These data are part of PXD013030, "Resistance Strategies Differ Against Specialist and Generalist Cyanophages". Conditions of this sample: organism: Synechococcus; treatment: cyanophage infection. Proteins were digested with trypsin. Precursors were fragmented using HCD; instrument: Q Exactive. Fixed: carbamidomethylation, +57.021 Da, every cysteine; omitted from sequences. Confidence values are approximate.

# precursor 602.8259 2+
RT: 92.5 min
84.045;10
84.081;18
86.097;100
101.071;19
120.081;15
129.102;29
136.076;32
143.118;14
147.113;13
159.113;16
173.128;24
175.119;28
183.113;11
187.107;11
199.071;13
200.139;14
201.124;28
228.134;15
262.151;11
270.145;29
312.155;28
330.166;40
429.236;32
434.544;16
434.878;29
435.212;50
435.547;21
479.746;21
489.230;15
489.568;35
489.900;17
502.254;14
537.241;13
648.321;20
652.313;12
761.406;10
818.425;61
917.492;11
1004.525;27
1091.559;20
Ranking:
  ISSVGLTEAEAK, 99%
Modifications: none
Theoretical neutral mass: 1203.6347 Da
Matched intensity: 52%
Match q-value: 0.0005
Measured neutral mass: 1203.637 Da
Cleavage: one end was not made by the enzyme
Residues the ladder does not order: T7-A11
Peak annotations: 84.05: immonium E-H2O | 84.08: immonium K-NH3 | 86.10: immonium L/I | 129.10: y1-H2O | 147.11: y1 | 159.11: int. SV-CO | 173.13: a2 | 183.11: b2-H2O | 187.11: int. SV | 200.14: y2-H2O | 201.12: b2 | 270.15: b3-H2O | 330.17: y3-NH3 | 648.32: y6 | 761.41: y7 | 818.43: y8 | 917.49: y9 | 1004.53: y10 | 1091.56: y11